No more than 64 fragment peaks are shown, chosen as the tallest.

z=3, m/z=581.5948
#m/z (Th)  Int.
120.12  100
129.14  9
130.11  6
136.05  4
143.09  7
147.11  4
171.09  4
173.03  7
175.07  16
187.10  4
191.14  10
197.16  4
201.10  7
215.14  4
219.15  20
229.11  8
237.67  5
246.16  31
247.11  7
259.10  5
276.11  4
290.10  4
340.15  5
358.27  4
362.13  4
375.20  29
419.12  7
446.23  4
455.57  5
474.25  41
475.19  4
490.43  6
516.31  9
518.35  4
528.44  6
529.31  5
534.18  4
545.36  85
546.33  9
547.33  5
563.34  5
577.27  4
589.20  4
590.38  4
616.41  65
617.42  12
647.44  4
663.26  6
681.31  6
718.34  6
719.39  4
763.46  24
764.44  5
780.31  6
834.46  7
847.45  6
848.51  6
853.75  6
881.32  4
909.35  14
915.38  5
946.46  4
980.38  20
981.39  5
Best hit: VFDC[+57.0215]EEEAFAAVEAR
Estimated confidence: very strong
Chemical formula: C75H111N19O27S
Explained intensity: 69%
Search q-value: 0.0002
From protein: Dihydroxy-acid dehydratase (ilvD, A0A147J3K6)
Location: 413-427
Precursor neutral mass: 1741.763 Da
Order not shown by the fragments: V1-D3, C4-E6
Peak annotations: 175.07 (y1), 246.16 (y2), 375.20 (y3), 474.25 (y4), 237.67 (y4²⁺), 545.36 (y5), 616.41 (y6), 763.46 (y7), 834.46 (y8), 362.13 (b3), 780.31 (b6), 909.35 (b7), 980.38 (b8), 219.15 (a2), 229.11 (b2-H2O or y2-NH3), 120.12 (imm F), 475.19 (y4 iso1), 546.33 (y5 iso1), 617.42 (y6 iso1), 764.44 (y7 iso1), 981.39 (b8 iso1)

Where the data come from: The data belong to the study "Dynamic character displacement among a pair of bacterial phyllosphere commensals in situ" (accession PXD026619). The study's record names Rhizobium sp. Leaf68 and Sphingomonas sp. Leaf257. The proteins were cleaved with trypsin. Tandem mass spectra were obtained on Orbitrap Fusion by means of HCD fragmentation. Low-resolution MS/MS; allow 0.5 m/z on fragment masses.